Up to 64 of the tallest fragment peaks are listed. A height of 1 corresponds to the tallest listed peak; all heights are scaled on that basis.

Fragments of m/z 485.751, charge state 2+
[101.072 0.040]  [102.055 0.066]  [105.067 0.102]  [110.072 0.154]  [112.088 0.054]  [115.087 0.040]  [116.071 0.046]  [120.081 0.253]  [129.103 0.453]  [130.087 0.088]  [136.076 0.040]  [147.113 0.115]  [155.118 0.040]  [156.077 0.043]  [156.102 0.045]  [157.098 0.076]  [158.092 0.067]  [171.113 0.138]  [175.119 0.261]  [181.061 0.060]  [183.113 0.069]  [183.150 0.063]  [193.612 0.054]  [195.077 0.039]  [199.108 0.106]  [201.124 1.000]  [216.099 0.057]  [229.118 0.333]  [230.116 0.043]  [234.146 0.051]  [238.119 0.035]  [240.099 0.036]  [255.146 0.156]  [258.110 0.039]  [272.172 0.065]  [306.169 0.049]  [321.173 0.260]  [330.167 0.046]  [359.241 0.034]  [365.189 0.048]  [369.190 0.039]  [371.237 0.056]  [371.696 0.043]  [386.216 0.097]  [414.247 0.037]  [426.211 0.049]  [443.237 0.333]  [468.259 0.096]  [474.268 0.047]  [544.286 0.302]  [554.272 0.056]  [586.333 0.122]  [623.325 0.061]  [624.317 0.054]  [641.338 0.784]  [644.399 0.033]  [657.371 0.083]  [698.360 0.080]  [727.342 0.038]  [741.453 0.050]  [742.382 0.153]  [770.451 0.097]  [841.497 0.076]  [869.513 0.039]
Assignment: DITPTGPGGR
Posterior probability: 0.99
Formula: C40H67N13O15; Matched intensity: 55%; Protein match: Pyruvate dehydrogenase X component (NCU00050, Q7RWS2); Position in protein: 192-201; Residues the ladder does not order: D1-I2, P7-G9
Peak identities:
mz,ion
112.09,imm. R-NH3
158.09,y1-NH3
171.11,int. TP-CO
175.12,y1
199.11,int. TP
201.12,a2
229.12,b2
321.17,y7 2+
330.17,b3
369.19,y4-NH3
371.70,y8 2+
386.22,y4
426.21,y5-NH3
443.24,y5
544.29,y6
623.33,y7-H2O
624.32,y7-NH3
641.34,y7
742.38,y8

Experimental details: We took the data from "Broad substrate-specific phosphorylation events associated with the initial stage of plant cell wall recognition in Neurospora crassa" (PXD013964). The origin of the sample is Neurospora crassa. Recorded for this sample: strain: FGSC 2489; genotype: wild type; medium: Vogel's salts, pre-grown on 2% sucrose; treatment: cellobiose; dose: 0.5%; time: 2 minute. Protein cleavage by trypsin. Data were collected on Q Exactive.